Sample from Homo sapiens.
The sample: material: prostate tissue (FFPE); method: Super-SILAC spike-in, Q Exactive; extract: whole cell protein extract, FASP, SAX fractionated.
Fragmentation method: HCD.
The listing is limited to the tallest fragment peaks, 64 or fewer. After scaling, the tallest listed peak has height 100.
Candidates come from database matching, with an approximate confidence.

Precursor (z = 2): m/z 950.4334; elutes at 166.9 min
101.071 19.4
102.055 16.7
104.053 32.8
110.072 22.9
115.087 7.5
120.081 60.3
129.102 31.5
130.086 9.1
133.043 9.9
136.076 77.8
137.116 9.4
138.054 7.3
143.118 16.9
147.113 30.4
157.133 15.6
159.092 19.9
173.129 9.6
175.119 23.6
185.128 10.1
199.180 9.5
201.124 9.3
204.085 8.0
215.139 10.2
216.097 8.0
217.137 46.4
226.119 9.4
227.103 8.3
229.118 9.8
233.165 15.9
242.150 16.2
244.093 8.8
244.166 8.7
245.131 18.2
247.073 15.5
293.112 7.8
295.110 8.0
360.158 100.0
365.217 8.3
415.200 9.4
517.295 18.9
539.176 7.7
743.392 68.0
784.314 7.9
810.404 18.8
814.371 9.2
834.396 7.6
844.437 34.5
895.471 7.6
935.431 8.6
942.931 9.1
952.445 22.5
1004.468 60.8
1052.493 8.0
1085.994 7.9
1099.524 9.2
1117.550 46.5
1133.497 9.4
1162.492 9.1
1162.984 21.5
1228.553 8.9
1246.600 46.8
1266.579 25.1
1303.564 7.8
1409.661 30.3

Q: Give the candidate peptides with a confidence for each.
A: MLDMYELC[Carbamidomethyl]TPELQEK
Est. probability: 99%
Alternatives: none close

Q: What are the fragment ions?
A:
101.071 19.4 imm Q
102.055 16.7 imm E
104.053 32.8 imm M
110.072 22.9 unknown
115.087 7.5 unknown
120.081 60.3 unknown
129.102 31.5 y1-H2O
130.086 9.1 y1-NH3
133.043 9.9 imm C(cam)
136.076 77.8 imm Y
137.116 9.4 unknown
138.054 7.3 unknown
143.118 16.9 unknown
147.113 30.4 y1
157.133 15.6 unknown
159.092 19.9 unknown
173.129 9.6 unknown
175.119 23.6 unknown
185.128 10.1 unknown
199.180 9.5 unknown
201.124 9.3 internal LD-CO
204.085 8.0 unknown
215.139 10.2 unknown
216.097 8.0 unknown
217.137 46.4 a2
226.119 9.4 unknown
227.103 8.3 internal PE
229.118 9.8 internal LD
233.165 15.9 unknown
242.150 16.2 internal LQ
244.093 8.8 unknown
244.166 8.7 unknown
245.131 18.2 b2
247.073 15.5 internal DM
293.112 7.8 internal YE
295.110 8.0 internal MY
360.158 100.0 b3
365.217 8.3 unknown
415.200 9.4 unknown
517.295 18.9 y4
539.176 7.7 internal DMYE
743.392 68.0 y6
784.314 7.9 unknown
810.404 18.8 unknown
814.371 9.2 unknown
834.396 7.6 unknown
844.437 34.5 y7
895.471 7.6 unknown
935.431 8.6 unknown
942.931 9.1 unknown
952.445 22.5 unknown
1004.468 60.8 y8
1052.493 8.0 unknown
1085.994 7.9 unknown
1099.524 9.2 unknown
1117.550 46.5 y9
1133.497 9.4 unknown
1162.492 9.1 unknown
1162.984 21.5 unknown
1228.553 8.9 unknown
1246.600 46.8 y10
1266.579 25.1 unknown
1303.564 7.8 unknown
1409.661 30.3 y11

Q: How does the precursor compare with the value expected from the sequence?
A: We calculate m/z 950.4305, so the error is +3.1 ppm.

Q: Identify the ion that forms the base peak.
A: m/z 360.158 is assigned as b3, that is, the first 3 residues (MLD), charge 1+.

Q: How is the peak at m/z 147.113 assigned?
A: m/z 147.113: y1, the last residue (K), charge 1+.